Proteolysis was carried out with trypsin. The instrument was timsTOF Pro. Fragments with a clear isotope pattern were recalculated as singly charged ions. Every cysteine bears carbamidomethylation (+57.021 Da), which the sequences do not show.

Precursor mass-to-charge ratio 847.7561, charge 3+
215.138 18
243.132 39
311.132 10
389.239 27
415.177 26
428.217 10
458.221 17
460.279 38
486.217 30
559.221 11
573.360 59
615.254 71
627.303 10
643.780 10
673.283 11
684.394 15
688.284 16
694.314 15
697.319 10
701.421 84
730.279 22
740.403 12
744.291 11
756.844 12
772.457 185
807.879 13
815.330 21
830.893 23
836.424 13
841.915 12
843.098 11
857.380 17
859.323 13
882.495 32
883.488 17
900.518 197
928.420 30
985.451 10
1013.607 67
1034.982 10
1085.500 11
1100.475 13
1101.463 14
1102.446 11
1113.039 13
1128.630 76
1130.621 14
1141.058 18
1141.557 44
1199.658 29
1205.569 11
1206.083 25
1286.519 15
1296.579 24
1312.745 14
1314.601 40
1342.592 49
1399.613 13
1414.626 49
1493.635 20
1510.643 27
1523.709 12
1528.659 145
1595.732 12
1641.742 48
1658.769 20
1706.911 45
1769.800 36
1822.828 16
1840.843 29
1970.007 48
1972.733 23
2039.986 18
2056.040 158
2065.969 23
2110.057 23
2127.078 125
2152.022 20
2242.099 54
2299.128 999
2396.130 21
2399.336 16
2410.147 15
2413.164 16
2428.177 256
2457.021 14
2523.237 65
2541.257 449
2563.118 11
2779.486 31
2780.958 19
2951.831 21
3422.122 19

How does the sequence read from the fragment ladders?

Precursor: m/z 847.7561; charge: 3+; neutral mass: 2540.246 Da.

y ions in order from the C-terminus, measured from water plus a proton (19.018):
y? 389.239: +370.221 = residues not identified by this step
y? 460.279: +71.040 = A
y? 573.360: +113.081 = L/I
y? 701.421: +128.061 = Q
y? 772.457: +71.036 = A
y? 900.518: +128.061 = Q
y? 1013.607: +113.089 = L/I
y? 1128.630: +115.023 = D
y? 1199.658: +71.028 = A
y? 1312.745: +113.087 = L/I
y? 1706.911: +394.166 = residues not identified by this step
y? 2056.040: +349.129 = perhaps W + Y (order unknown)
y? 2127.078: +71.038 = A
y? 2242.099: +115.021 = D
y? 2299.128: +57.029 = G
y? 2428.177: +129.049 = E
Remaining mass between the last y ion and MH+: 113.08 = L/I

Series: b; read from: N-terminus; start: a proton (1.007):
b2 243.132: +242.125 = perhaps E + L/I, or K + N (order unknown)
b4 415.177: +172.045 = perhaps D + G (order unknown)
b5 486.217: +71.040 = A
b7 688.284: +202.067 = perhaps A + M, or D + S (order unknown)
b? 1101.463: +413.179 = residues not identified by this step
b? 1342.592: +241.129 = perhaps L/I + Q (order unknown)
b? 1528.659: +186.067 = perhaps W, or A + D, or E + G (order unknown)
b? 1641.742: +113.083 = L/I
b? 1769.800: +128.058 = Q
b? 1840.843: +71.043 = A

The complement of y 1706.911 lies 147.07 from b 688.284: F
The complement of y 1706.911 lies 266.11 from b 1101.463: perhaps E + H (order unknown)
The complement of y 1312.745 lies 128.05 from b 1101.463: Q

Partial sequence: LEGDA[202.067]F[266.11]QLADLQAQLA[370.221]. Mass does not tell L from I, so L stands for either.

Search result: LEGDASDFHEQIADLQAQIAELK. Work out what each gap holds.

202.067: SD, 202.059 by calculation
266.11: HE, 266.102 by calculation
370.221: ELK, 370.222 by calculation
The peptide's calculated mass is 2540.239 Da.

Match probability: 99%
Interpreted peaks: 2299.13 y(21); 2541.26 parent; 2428.18 y(22); 900.52 y(8); 772.46 y(7); 2056.04 y(18); 1528.66 b(14); 2127.08 y(19); 701.42 y(6); 1128.63 y(10); 615.25 b(11)++; 1013.61 y(9); 573.36 y(5); 2242.10 y(20); 1342.59 b(12); 1641.74 b(15); 1706.91 y(15); 1141.56 y(21)-NH3++; 1314.60 a(12); 243.13 b(2); 460.28 y(4); 1769.80 b(16); 882.50 y(8)-H2O; 486.22 b(5); 1199.66 y(11); 1840.84 b(17); 389.24 y(3); 1510.64 b(14)-H2O; 415.18 b(4); 1206.08 y(22)-NH3++; 2110.06 y(19)-NH3; 215.14 a(2); 1141.06 y(21)-H2O++; 883.49 y(8)-NH3; 1822.83 b(17)-H2O; 688.28 b(7); 2410.15 y(22)-H2O; 684.39 y(6)-NH3; 1101.46 b(10); 1312.75 y(12); 1113.04 y(20)-NH3++; 1205.57 y(22)-H2O++; 428.22 internal QIAD